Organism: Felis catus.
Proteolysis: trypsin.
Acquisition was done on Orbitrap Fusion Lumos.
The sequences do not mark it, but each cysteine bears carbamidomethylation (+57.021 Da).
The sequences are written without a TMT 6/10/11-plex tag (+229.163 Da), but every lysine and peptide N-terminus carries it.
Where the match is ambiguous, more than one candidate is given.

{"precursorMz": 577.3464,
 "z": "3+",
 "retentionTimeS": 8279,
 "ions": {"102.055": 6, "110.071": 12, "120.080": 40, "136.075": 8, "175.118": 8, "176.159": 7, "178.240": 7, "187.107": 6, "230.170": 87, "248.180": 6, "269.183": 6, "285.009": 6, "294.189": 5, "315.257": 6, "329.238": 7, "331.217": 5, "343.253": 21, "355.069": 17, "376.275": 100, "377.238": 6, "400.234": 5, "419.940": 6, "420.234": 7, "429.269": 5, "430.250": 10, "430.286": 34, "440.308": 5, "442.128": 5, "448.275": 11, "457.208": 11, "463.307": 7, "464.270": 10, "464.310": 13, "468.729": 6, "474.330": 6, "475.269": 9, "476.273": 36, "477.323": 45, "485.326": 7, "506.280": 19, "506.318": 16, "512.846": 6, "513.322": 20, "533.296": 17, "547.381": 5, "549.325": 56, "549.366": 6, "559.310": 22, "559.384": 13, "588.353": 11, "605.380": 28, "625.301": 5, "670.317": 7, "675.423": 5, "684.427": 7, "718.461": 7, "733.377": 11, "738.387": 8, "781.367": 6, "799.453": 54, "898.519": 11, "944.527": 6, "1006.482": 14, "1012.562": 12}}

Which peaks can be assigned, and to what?
376.275 [y1]; 477.323 [y2]; 605.380 [y3]; 718.461 [y4]; 343.253 [b1]; 440.308 [b2]; 684.427 [b4]; 799.453 [b5]; 898.519 [b6]; 1012.562 [b7]; 588.353 [y3-NH3]; 294.189 [y3-H2O(2+)]; 315.257 [a1]; 457.208 [PPFD internal]; 670.317 [PPFDVN internal]; 120.080 [imm(F)]; 230.170 [tag ion]

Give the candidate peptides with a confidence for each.
LPPFDVNLQTK - confident, 99%

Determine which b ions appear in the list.
b1, b2, b4, b5, b6 and b7.